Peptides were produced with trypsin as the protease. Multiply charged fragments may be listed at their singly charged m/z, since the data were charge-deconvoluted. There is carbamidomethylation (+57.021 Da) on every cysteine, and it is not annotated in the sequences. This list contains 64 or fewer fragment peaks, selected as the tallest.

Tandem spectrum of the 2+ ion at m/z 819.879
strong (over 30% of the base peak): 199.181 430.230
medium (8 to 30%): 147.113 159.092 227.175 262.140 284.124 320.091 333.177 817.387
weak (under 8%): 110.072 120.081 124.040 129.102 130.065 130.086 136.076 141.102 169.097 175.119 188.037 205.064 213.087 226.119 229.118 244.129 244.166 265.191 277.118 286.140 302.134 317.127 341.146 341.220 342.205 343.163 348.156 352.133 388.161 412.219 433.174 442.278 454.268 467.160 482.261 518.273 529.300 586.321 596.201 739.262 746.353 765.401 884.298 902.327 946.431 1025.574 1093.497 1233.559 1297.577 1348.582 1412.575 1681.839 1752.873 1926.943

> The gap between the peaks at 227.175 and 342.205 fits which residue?
A residue mass of 115.027, that of aspartate (D), matches the observed gap of 115.030.

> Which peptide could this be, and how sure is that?
LLDGM(ox)FEACGVPADK
Assignment confidence: 0.99
Alternatives: none

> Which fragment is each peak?
120.081 imm F | 129.102 y1-H2O | 130.086 y1-NH3 | 141.102 PA-CO internal | 147.113 y1 | 169.097 PA internal | 199.181 a2 | 205.064 GM(ox) internal | 227.175 b2 | 229.118 LD internal | 244.129 y2-H2O | 262.140 y2 | 277.118 FE internal | 284.124 PAD internal | 286.140 LDG internal | 317.127 CGV internal | 320.091 DGM(ox) internal | 333.177 y3 | 342.205 b3 | 348.156 FEA internal | 352.133 GM(ox)F internal | 412.219 y4-H2O | 430.230 y4 | 433.174 LDGM(ox) internal | 467.160 DGM(ox)F internal | 482.261 b5-CH4SO | 529.300 y5 | 586.321 y6 | 746.353 y7 | 817.387 y8 | 946.431 y9 | 1093.497 y10 | 1233.559 y12-CH4SO | 1348.582 y13-CH4SO | 1412.575 y13

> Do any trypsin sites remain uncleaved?
None.

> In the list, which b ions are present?
b2 and b3.

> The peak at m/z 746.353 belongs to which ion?
The ion y7 accounts for m/z 746.353: the last 7 residues (CGVPADK), charge 1+.